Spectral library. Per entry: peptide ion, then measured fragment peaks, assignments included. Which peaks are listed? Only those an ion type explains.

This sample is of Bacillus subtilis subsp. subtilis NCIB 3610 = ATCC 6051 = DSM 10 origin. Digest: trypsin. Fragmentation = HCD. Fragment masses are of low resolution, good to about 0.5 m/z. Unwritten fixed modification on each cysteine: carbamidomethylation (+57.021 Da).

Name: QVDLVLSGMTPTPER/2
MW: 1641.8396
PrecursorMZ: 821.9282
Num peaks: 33
210.10 61 b2-18
211.16 78 b2-17
228.17 186 b2
325.14 198 b3-18
326.12 202 b3-17
343.19 351 b3
384.19 124 y3-17
401.15 150 y3
428.26 104 a4
438.26 218 b4-18
439.22 297 b4-17
456.22 280 b4
457.18 45 b4+i
527.30 66 a5
537.23 102 b5-18
538.17 181 b5-17
555.23 127 b5
582.26 75 y5-17
599.27 341 y5
600.27 53 y5+i
668.33 48 b6
700.27 181 y6
831.34 93 y7
888.40 471 y8
889.42 114 y8+i
975.39 766 y9
976.52 204 y9+i
1044.42 47 b10
1070.48 53 y10-18
1088.51 999 y10
1089.62 315 y10+i
1187.60 333 y11
1188.72 160 y11+i
ID confidence: near certain

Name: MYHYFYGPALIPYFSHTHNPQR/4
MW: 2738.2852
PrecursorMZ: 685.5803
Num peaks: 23
400.20 93 y3
401.24 28 y3+i
432.19 46 b3
462.23 140 y11^3
514.22 66 y4
515.21 25 y4+i
565.71 41 b9^2
644.12 111 y10^2
651.22 82 y5
652.24 30 y5+i
683.57 119 y11-18^2
692.77 999 y11^2
742.19 39 b5
743.26 22 b5+i
752.26 68 y6
753.30 42 y6+i
889.37 34 y7
905.34 27 b6
962.30 80 b7
976.45 58 y8
977.57 44 y8+i
1123.42 28 y9
1130.45 88 b9
ID confidence: near certain